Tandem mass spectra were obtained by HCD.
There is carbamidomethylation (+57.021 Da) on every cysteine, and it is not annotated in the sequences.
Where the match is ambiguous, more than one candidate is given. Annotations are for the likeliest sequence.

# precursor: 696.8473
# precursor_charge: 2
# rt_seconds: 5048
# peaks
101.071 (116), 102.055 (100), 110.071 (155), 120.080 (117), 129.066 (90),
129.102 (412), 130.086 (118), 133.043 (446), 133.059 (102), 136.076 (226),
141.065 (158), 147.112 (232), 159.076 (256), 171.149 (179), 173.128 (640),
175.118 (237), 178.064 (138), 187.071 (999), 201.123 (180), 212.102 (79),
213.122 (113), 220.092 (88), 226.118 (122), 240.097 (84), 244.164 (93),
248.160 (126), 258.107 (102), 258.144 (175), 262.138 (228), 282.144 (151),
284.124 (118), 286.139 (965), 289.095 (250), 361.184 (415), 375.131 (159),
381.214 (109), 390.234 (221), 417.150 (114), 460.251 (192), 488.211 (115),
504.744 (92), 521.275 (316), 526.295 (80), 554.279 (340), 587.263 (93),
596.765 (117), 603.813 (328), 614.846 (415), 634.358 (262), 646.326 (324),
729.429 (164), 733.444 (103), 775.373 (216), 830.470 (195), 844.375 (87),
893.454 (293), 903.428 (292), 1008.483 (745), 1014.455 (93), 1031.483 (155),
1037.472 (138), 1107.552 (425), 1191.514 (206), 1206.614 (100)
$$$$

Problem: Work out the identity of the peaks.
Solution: 102.06: E immonium; 129.10: y1-H2O; 130.09: y1-NH3; 133.04: C(cam) immonium; 147.11: y1; 159.08: a2; 187.07: b2; 258.14: a3; 262.14: y2; 286.14: b3; 375.13: internal VDC; 390.23: y3; 504.74: y8 2+; 521.28: y4; 554.28: y9 2+; 603.81: y10 2+; 634.36: y5; 893.45: y7; 1008.48: y8; 1107.55: y9; 1206.61: y10

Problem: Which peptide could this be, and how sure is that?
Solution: GEVVDCVIMKDK [firm, 99%]

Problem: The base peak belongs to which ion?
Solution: The ion at m/z 187.071 is b2, corresponding to the first 2 residues (GE), charge 1+.

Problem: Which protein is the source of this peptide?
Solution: DAZ-associated protein 1 (DAZAP1, Q96EP5), residues 34 to 45.